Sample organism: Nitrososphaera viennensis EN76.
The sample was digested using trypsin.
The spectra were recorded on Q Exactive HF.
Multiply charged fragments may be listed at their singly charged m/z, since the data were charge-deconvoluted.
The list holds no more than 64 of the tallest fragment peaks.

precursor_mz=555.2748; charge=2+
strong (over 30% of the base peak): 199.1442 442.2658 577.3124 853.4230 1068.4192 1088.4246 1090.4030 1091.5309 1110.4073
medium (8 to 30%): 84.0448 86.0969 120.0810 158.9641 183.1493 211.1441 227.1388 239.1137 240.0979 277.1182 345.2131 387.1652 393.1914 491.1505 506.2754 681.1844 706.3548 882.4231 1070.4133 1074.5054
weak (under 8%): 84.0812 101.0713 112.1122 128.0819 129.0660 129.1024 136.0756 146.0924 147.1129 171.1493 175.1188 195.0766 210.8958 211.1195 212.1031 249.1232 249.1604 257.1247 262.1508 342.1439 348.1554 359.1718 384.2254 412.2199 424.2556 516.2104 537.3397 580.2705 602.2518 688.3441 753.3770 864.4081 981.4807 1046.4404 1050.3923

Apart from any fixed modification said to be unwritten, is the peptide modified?
No, nothing to report.

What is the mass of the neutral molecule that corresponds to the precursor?
It comes to 1108.535 Da, via (m/z − 1.00728) × 2.

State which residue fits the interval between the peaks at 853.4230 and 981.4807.
Observed 128.0577, residue mass 128.0586, matched to glutamine (Q).

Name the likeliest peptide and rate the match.
QQFEALMSR - 99%

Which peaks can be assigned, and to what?
y1 +R (175.1188), y2 +S (262.1508), y3 +M (393.1914), y4 +L (506.2754), y5 +A (577.3124), y6 +E (706.3548), y7 +F (853.4230), y8 +Q (981.4807), b2 +QQ (257.1247), y6-H2O (688.3441), b2-H2O (239.1137), b2-NH3 (240.0979), b3-NH3 (387.1652), b4-NH3 (516.2104), a1 (101.0713), int FEA (348.1554), Imm-E-H2O (84.0448), Imm-L/I (86.0969), Imm-F (120.0810)